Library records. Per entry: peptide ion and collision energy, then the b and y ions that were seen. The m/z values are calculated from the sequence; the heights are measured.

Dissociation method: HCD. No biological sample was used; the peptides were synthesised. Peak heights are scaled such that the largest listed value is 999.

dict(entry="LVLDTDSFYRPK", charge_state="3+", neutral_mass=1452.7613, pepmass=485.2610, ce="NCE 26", m_z=[213.160, 244.166, 399.219, 400.267, 456.732, 507.256, 563.330, 564.770, 621.312, 670.846, 710.398, 797.430, 912.457, 1013.505, 1128.532], intensity=[170, 30, 20, 20, 10, 110, 40, 140, 999, 160, 20, 30, 20, 20, 10], assignment=["b2", "y2", "y6 2+", "y3", "y7 2+", "y8 2+", "y4", "y9 2+", "y10 2+", "y11 2+", "y5", "y6", "y7", "y8", "y9"])

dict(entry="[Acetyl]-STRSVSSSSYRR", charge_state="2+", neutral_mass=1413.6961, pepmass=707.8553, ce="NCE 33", m_z=[175.119, 387.199, 474.231, 514.760, 573.299, 620.799, 643.334, 660.331, 747.363, 834.395, 842.411, 921.427, 1028.512, 1084.491, 1240.592], intensity=[999, 70, 20, 10, 10, 290, 20, 50, 20, 20, 10, 30, 30, 40, 250], assignment=["y1", "b3", "b4", "y9 2+", "b5", "b11 2+", "y11 2+", "b6", "b7", "b8", "y7", "b9", "y9", "b10", "b11"])

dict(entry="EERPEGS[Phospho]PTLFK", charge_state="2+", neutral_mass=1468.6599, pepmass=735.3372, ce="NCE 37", m_z=[147.113, 294.181, 407.265, 415.194, 605.366, 641.289, 698.310], intensity=[769, 999, 190, 280, 240, 170, 120], assignment=["y1", "y2", "y3", "b3", "y5", "b5", "b6"])

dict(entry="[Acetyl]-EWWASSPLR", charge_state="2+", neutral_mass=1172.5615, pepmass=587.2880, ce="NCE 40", m_z=[175.119, 288.203, 358.140, 385.256, 472.288, 559.320, 630.357, 816.436, 1002.516], intensity=[390, 30, 150, 160, 180, 470, 999, 420, 40], assignment=["y1", "y2", "b2", "y3", "y4", "y5", "y6", "y7", "y8"])

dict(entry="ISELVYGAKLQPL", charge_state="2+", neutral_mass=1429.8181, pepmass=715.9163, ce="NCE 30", m_z=[132.102, 201.123, 229.155, 330.166, 357.213, 443.250, 542.318, 598.392, 669.429, 726.451, 833.440, 889.514, 988.583, 1074.619, 1101.667, 1202.678, 1230.709], intensity=[20, 120, 999, 599, 30, 200, 70, 50, 30, 170, 50, 310, 120, 70, 50, 200, 20], assignment=["y1", "b2", "y2", "b3", "y3", "b4", "b5", "y5", "y6", "y7", "b8", "y8", "y9", "b10", "y10", "b11", "y11"])

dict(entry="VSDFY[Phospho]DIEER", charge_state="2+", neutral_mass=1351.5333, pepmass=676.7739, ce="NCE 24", m_z=[175.119, 187.108, 302.135, 304.162, 433.204, 449.203, 526.210, 546.288, 583.724, 627.240, 661.315, 692.233, 807.260, 904.345, 920.344, 1049.386, 1051.413, 1166.440, 1253.472], intensity=[140, 360, 380, 260, 350, 120, 549, 160, 999, 999, 410, 120, 30, 939, 30, 30, 529, 799, 470], assignment=["y1", "b2", "b3", "y2", "y3", "b4", "y7 2+", "y4", "y8 2+", "y9 2+", "y5", "b5", "b6", "y6", "b7", "b8", "y7", "y8", "y9"])

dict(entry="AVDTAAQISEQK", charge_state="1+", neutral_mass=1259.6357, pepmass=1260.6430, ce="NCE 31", m_z=[275.171, 387.187, 458.225, 491.246, 529.262, 604.330, 657.320, 732.389, 770.404, 803.426, 975.511, 1090.537, 1114.537], intensity=[250, 200, 719, 929, 679, 859, 999, 509, 420, 500, 360, 260, 210], assignment=["y2", "b4", "b5", "y4", "b6", "y5", "b7", "y6", "b8", "y7", "y9", "y10", "b11"])

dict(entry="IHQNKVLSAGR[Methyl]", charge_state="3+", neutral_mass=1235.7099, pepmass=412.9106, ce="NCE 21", m_z=[189.135, 202.616, 246.156, 251.150, 259.158, 308.692, 311.177, 317.193, 360.711, 372.740, 379.209, 404.225, 417.253, 429.761, 460.769, 493.252, 493.791, 496.288, 517.309, 562.320, 616.378, 621.347, 720.415], intensity=[14, 14, 55, 411, 96, 55, 96, 151, 684, 14, 68, 986, 438, 96, 55, 55, 725, 14, 999, 370, 164, 233, 96], assignment=["y1", "y4 2+", "y2", "b2", "y5 2+", "y6 2+", "b5 2+", "y3", "b6 2+", "y7 2+", "b3", "y4", "b7 2+", "y8 2+", "b8 2+", "b4", "y9 2+", "b9 2+", "y5", "y10 2+", "y6", "b5", "b6"])

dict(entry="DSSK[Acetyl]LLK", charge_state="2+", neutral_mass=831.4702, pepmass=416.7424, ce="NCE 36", m_z=[147.113, 203.066, 260.197, 315.713, 373.281, 460.204, 543.386, 630.419, 717.451], intensity=[999, 210, 769, 30, 470, 20, 380, 609, 110], assignment=["y1", "b2", "y2", "y5 2+", "y3", "b4", "y4", "y5", "y6"])

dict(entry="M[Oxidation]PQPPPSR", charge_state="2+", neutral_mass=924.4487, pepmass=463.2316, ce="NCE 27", m_z=[175.119, 228.632, 245.095, 262.151, 277.158, 341.188, 359.204, 373.154, 389.714, 456.257, 553.309, 681.368, 778.421], intensity=[20, 50, 130, 10, 170, 10, 70, 290, 60, 150, 999, 80, 50], assignment=["y1", "y4 2+", "b2", "y2", "y5 2+", "y6 2+", "y3", "b3", "y7 2+", "y4", "y5", "y6", "y7"])

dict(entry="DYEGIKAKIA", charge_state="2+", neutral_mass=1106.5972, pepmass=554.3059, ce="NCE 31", m_z=[203.139, 279.098, 331.234, 350.739, 402.271, 408.140, 415.261, 453.240, 465.162, 496.792, 509.782, 530.366, 578.246, 643.450, 700.472, 706.341, 777.378, 829.514, 905.473, 1018.557], intensity=[579, 999, 140, 130, 150, 280, 410, 100, 410, 380, 969, 390, 170, 100, 609, 40, 260, 500, 689, 20], assignment=["y2", "b2", "y3", "y7 2+", "y4", "b3", "y8 2+", "b8 2+", "b4", "y9 2+", "b9 2+", "y5", "b5", "y6", "y7", "b6", "b7", "y8", "b8", "b9"])